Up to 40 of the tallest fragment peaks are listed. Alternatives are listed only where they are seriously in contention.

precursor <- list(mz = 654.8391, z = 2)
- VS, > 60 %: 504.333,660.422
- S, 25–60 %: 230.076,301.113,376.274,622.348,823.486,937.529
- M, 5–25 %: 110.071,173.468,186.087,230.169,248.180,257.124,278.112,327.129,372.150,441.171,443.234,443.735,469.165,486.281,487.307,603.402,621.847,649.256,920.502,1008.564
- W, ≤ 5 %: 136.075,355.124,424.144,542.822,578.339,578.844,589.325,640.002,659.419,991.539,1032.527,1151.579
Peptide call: DNAANYGVQK[TMT6plex]
Estimated probability: 0.99
Other possibilities: none in contention
Mods: a TMT 6/10/11-plex tag on K10; Elemental formula: C53[13C]4H90N15[15N]O19; Monoisotopic mass: 1307.6673 Da; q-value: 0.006; Source protein: NADH-ubiquinone oxidoreductase 49 kDa subunit-like protein (CTHT_0057080, G0SCG0); Position in protein: 89-98; Species: Chaetomium thermophilum; Observed mass: 1307.664 Da; Stretches of unproven order: D1-N2
Fragment ions: 660.422 = y4 | 504.333 = y2 | 230.076 = b2 | 301.113 = b3 | 823.486 = y5 | 937.529 = y6 | 376.274 = y1 | 230.169 = intact tag | 603.402 = y3 | 1008.564 = y7 | 372.150 = b4 | 469.165 = b5-NH3 | 487.307 = y2-NH3 | 920.502 = y6-NH3 | 649.256 = b6 | 257.124 = internal NAA | 186.087 = internal NA | 278.112 = internal NY | 355.124 = b4-NH3 | 136.075 = imm. Y | 991.539 = y7-NH3

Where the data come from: Sample source (organism): Thermochaetoides thermophila. Mycelium ground in liquid nitrogen, phenol extraction, trypsin digestion, TMT-10plex labelling, high-pH reversed-phase fractionation; HILIC glycopeptide enrichment with PNGase F deglycosylation; nanoLC-MS/MS data-dependent acquisition on Orbitrap. Sample conditions: strain: CGMCC 3.17990; material: mycelium; medium: CCM medium; time: 3 days growth; temperature: 30, 50 and 55 °C mixed in one TMT set; fraction: 6. Proteins were cut into peptides with trypsin. These are HCD spectra acquired on Q Exactive Plus.